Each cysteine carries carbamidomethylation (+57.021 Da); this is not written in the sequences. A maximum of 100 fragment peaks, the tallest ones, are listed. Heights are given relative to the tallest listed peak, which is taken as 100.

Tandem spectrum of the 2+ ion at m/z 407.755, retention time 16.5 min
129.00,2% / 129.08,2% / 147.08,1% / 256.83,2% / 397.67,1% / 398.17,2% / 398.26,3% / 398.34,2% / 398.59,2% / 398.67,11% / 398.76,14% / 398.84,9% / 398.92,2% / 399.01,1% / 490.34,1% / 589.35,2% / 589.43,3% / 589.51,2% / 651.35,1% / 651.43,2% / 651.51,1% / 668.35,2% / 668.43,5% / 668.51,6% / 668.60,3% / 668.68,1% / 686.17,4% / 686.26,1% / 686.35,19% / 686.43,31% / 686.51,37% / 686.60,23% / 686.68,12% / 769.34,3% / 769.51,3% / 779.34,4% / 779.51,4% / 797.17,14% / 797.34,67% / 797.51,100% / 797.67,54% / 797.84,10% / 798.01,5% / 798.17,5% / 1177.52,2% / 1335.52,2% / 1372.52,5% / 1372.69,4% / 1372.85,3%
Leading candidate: KPVLTEK
P(correct): 90%
Formula: C37H67N9O11
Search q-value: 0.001
Observed mass: 813.495 Da
Fragment matches:
mz,ion
147.08,y1
398.76,parent-H2O++
589.43,y5
651.43,b6-NH3
686.51,y6

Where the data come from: The study covers Mycoplasmoides genitalium G37 and Mycoplasma mycoides subsp. capri str. GM12. The sample: strain: JCVI-Syn3A; material: membrane-enriched cell fraction; genotype: synthetic minimal genome; medium: SP4 medium with 3 mg/mL maltose; time: stationary phase; extract: trypsin/Lys-C digest, C18 cleanup. Digestion: trypsin. For these measurements the instrument was LTQ Orbitrap Velos Pro. Fragment masses are of low resolution, good to about 0.5 m/z.